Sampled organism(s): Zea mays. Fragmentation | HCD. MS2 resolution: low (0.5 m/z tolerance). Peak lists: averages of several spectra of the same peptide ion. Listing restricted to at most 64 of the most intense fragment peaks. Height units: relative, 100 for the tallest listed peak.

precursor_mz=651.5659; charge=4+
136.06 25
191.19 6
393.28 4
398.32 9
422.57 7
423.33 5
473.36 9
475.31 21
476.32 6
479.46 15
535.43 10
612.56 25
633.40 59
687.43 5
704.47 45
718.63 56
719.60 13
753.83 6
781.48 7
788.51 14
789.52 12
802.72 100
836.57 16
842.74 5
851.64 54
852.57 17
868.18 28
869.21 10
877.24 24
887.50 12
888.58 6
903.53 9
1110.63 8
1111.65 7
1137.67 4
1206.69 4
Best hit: HRGAITSIHYSPDVSMFASADANR
Assignment confidence: good, 90%
Formula: C111H171N35O36S; Monoisotopic mass: 2602.2347 Da; Intensity explained: 76%; Order not fixed by the main ion series: H1-I5, T6-I8, H9-S11, P12-D13, V14-M16, S19-A20, D21-R24
Peak annotations: 136.06 imm. Y; 475.31 y4; 476.32 y4 isotope; 479.46 b13³⁺; 535.43 b5; 612.56 b11²⁺; 633.40 y6; 687.43 y7-NH3; 704.47 y7; 718.63 b13²⁺; 802.72 b15-H2O²⁺; 836.57 b8; 851.64 y8; 852.57 y8 isotope; 868.18 b16-H2O²⁺; 877.24 b16²⁺